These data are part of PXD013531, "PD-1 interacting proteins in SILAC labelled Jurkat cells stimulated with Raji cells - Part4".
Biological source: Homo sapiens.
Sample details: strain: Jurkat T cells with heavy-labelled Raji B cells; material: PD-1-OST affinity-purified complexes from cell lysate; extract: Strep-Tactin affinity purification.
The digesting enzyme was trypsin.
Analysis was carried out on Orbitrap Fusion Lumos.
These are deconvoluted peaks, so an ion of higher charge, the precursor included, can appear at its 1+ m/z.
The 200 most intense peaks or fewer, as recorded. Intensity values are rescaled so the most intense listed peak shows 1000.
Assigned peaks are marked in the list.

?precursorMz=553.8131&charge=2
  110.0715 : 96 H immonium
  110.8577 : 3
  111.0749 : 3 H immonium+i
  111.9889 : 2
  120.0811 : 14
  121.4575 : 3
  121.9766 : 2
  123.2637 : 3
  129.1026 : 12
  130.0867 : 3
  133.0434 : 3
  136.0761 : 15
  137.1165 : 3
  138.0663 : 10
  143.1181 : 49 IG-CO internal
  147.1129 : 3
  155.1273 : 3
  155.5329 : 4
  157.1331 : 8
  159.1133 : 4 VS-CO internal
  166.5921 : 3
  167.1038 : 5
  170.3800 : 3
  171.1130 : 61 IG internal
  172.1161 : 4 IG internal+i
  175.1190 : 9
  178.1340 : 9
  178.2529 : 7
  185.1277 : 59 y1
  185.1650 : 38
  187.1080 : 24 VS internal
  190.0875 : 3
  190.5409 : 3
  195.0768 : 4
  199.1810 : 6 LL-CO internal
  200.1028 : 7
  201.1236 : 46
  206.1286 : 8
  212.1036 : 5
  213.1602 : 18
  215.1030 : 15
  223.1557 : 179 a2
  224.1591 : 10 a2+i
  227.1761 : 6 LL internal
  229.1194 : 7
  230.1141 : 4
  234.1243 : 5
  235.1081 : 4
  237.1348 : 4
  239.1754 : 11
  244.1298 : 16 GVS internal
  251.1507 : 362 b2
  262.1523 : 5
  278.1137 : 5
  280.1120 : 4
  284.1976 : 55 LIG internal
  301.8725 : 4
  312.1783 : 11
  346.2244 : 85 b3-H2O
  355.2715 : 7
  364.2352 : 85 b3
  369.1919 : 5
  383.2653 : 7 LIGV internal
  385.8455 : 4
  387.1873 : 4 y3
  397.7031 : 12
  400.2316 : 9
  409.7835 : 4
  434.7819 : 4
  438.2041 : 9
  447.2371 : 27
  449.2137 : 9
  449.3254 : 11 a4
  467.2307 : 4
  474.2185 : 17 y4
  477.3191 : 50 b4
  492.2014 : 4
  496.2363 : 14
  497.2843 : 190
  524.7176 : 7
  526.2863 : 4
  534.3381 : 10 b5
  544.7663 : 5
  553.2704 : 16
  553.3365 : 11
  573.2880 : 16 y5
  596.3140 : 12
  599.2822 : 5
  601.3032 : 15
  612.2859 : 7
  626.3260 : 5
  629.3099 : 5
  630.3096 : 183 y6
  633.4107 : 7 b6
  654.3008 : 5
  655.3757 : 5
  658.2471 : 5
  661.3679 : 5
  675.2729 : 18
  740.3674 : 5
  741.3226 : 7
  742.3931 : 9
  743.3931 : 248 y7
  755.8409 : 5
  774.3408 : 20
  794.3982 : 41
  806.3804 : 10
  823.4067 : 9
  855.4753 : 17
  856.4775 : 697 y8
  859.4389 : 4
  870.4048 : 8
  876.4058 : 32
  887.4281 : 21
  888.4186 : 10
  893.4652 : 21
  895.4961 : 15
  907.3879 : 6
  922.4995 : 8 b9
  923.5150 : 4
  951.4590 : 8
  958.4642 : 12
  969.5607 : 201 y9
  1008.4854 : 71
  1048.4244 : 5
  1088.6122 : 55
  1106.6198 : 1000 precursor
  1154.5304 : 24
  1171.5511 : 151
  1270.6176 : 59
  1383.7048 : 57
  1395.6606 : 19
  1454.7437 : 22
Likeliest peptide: HLLIGVSSDR(+10)
Estimated probability: 99%
Modified residues: a heavy SILAC label on R10
Calculated monoisotopic mass: 1105.6119 Da
Precursor error: -0.3 ppm
Share of listed intensity explained: 70%
Bonds covered: 8 of 9
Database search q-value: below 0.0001
Neutral mass: 1105.612 Da